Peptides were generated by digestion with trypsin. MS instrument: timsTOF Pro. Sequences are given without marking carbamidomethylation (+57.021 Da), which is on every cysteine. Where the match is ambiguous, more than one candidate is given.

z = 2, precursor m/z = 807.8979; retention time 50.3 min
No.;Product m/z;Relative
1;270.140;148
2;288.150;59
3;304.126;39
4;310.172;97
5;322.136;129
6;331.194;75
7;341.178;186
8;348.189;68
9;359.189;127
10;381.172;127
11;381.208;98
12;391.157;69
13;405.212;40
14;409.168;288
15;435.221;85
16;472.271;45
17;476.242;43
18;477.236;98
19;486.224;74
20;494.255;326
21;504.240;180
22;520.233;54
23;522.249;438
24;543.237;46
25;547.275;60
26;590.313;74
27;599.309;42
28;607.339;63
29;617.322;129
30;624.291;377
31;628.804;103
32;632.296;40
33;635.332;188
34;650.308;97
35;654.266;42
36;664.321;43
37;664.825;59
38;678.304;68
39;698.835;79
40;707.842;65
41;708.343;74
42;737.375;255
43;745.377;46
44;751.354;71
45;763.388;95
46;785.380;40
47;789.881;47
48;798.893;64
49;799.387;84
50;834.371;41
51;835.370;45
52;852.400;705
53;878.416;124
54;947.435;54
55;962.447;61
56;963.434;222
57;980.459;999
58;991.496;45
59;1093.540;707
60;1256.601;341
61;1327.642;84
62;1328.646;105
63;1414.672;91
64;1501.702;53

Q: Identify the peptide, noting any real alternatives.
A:
  ISSAYLQDIENAYK | 0.99

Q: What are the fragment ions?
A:
y8 980.459
y9 1093.540
y7 852.400
b5 522.249
y5 624.291
y10 1256.601
a5 494.255
internal SSAY 409.168
y6 737.375
y8-NH3 963.434
b6 635.332
b4-H2O 341.178
b5-H2O 504.240
b3-H2O 270.140
internal SAY 322.136
b6-H2O 617.322
b4 359.189
b8 878.416
y11 13C 1328.646
y10²⁺ 628.804
y3 381.208
y2 310.172
b7 763.388
y12 1414.672
internal SAYL 435.221
parent-NH3²⁺ 799.387
y11 1327.642
y12-H2O²⁺ 698.835
a4 331.194
y12²⁺ 13C 708.343
y13²⁺ 751.354
internal AYL 348.189
y12²⁺ 707.842
parent-H2O²⁺ 798.893
a6 607.339
y8-H2O 962.447
y9²⁺ 547.275
b3 288.150
y11²⁺ 13C 664.825
internal YLQD 520.233
y13 1501.702
b7-H2O 745.377
b9 991.496
y7-NH3 835.370
internal AYLQ 476.242
y11²⁺ 664.321
internal SAY-H2O 304.126